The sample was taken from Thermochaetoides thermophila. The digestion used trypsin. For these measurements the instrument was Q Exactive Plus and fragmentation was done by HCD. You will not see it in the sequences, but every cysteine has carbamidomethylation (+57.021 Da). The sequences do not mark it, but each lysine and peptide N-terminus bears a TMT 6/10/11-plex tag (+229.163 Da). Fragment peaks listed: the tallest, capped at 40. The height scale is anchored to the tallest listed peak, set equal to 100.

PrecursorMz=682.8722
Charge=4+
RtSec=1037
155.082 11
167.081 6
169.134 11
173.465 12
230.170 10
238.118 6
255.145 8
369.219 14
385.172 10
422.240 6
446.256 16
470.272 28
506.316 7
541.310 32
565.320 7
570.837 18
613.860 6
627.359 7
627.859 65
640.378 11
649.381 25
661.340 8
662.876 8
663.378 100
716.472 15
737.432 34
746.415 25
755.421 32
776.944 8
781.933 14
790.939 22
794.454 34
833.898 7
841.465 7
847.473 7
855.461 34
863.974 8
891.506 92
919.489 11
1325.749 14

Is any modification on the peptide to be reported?
No, nothing to report.

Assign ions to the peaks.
{"470.272": "y4", "541.310": "y5 +A", "640.378": "y6 +V", "737.432": "y7 +P", "369.219": "y7(2+)", "794.454": "y8 +G", "891.506": "y9 +P", "446.256": "y9(2+)", "716.472": "b2 +EK", "506.316": "b5(2+) +PPT", "570.837": "b6(2+) +E", "627.859": "b7(2+) +N", "1325.749": "b8 +A", "663.378": "b8(2+)", "755.421": "b10(2+) +PS", "790.939": "b11(2+) +A", "855.461": "b12(2+) +E", "919.489": "b13(2+) +Q", "255.145": "y2-NH3", "746.415": "b10-H2O(2+)", "781.933": "b11-H2O(2+)", "155.082": "PG internal", "385.172": "PSAE internal", "422.240": "PGPVA internal", "230.170": "whole tag"}

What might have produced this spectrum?
EKPPTENAPSAEQPGPVAPTPR
Conf.: 99%
Alternatives: nothing close

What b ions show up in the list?
b2, b5, b6, b7, b8, b10, b11, b12 and b13.